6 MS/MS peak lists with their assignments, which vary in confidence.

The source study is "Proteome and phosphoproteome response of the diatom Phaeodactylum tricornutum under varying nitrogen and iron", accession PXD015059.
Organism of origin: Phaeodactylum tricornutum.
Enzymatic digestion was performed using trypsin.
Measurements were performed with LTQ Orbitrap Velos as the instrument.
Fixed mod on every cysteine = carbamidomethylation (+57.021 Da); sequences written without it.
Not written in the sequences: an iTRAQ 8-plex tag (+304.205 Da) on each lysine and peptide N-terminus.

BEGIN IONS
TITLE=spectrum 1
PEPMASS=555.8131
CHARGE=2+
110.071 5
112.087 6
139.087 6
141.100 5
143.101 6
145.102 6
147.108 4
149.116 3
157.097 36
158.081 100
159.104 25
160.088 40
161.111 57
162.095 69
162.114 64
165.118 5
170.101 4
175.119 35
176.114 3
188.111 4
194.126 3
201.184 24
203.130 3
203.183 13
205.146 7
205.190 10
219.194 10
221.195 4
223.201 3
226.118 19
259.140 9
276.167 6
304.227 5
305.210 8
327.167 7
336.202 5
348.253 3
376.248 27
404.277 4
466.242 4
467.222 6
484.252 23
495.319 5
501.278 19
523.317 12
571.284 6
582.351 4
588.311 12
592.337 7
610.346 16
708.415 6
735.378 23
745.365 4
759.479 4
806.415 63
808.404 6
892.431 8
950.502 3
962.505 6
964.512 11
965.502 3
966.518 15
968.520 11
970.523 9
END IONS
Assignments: y1 at 175.119; y2 at 276.167; y4 at 501.278; y5 at 588.311; y6 at 735.378; b1 at 376.248; b2 at 523.317; b3 at 610.346; y2-NH3 at 259.140; y4-NH3 at 484.252; y5-NH3 at 571.284; b3-H2O at 592.337; a1 at 348.253; a2 at 495.319; a3 at 582.351; internal-PQT at 327.167; immonium R-NH3 at 112.087; whole tag at 305.210
Proposed peptide: AFSPQTR
Posterior probability: 65%
Runners-up: none of these 35%

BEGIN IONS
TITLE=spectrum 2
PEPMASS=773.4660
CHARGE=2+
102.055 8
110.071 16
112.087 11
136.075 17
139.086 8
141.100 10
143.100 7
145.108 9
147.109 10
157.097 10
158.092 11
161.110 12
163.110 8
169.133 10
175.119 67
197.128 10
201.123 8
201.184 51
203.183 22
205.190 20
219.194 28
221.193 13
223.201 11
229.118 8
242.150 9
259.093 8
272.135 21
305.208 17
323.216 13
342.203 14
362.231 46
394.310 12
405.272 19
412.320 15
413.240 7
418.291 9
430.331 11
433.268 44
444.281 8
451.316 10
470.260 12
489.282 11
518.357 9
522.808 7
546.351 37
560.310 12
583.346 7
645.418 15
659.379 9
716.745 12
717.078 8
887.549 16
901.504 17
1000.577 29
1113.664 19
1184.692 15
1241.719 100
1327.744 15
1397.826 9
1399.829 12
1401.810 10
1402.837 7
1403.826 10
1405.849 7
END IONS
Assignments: y1 at 175.119; y8 at 901.504; y9 at 1000.577; b1 at 418.291; b2 at 546.351; b3 at 645.418; y1-NH3 at 158.092; y2-H2O at 272.135; a2 at 518.357; immonium R-NH3 at 112.087; whole tag at 305.208
Proposed peptide: LQVQAIVTVDR
Posterior probability: 50%
Runners-up: none of these 50%

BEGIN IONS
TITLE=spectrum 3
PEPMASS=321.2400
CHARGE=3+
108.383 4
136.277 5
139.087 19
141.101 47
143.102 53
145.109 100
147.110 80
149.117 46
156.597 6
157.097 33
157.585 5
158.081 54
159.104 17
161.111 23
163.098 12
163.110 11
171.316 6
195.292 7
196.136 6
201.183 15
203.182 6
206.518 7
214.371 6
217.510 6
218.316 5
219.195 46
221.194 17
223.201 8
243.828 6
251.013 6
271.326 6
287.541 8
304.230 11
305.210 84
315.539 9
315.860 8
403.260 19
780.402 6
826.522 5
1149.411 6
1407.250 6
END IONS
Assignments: none made
Proposed peptide: no confident match

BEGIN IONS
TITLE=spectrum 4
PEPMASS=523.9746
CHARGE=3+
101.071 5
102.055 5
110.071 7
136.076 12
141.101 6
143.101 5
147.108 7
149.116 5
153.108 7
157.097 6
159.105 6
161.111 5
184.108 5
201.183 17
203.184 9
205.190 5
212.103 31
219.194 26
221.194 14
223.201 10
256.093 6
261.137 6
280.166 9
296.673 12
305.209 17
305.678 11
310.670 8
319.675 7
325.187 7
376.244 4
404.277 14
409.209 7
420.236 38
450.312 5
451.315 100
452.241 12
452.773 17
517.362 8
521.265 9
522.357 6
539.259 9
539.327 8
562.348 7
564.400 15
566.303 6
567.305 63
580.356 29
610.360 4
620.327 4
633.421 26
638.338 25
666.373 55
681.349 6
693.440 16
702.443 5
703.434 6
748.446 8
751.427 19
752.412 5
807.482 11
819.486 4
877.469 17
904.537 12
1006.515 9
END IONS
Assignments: y1 at 451.315; y2 at 580.356; y3 at 693.440; y4 at 807.482; y5 at 904.537; y5++ at 452.773; b1 at 420.236; b2 at 567.305; b3 at 666.373; b5 at 877.469; y2-H2O at 562.348; internal-PN-CO at 184.108; internal-PN at 212.103; internal-PNL at 325.187; immonium E at 102.055; whole tag at 305.209
Proposed peptide: DFVPNLEK
Posterior probability: 98%

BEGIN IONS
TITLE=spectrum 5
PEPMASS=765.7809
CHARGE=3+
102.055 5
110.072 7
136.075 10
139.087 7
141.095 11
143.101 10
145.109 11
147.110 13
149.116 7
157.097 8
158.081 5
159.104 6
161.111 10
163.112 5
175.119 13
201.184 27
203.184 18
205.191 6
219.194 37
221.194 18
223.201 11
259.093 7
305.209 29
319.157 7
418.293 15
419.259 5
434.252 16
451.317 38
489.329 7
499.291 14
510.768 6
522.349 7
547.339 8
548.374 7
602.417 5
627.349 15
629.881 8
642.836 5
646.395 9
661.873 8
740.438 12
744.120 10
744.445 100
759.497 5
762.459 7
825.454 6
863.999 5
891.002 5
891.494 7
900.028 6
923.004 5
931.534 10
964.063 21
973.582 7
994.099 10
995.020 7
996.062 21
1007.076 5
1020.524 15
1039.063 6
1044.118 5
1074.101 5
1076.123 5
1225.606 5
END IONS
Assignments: y1 at 451.317; y9++ at 661.873; y12++ at 825.454; y14++ at 931.534; b1 at 434.252; b2 at 547.339; b3 at 646.395; b4 at 759.497; b6 at 973.582; b14++ at 923.004; parent-CH4SO+++ at 744.445; immonium E at 102.055; whole tag at 305.209
Proposed peptide: ELVLVDTVRVPGM(+15.99)DK
Posterior probability: 50%
Runners-up: none of these 50%

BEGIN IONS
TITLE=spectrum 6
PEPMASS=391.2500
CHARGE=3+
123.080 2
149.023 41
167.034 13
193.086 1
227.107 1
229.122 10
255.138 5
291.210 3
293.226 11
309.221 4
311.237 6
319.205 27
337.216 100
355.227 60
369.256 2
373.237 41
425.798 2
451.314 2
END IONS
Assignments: none made
Proposed peptide: none found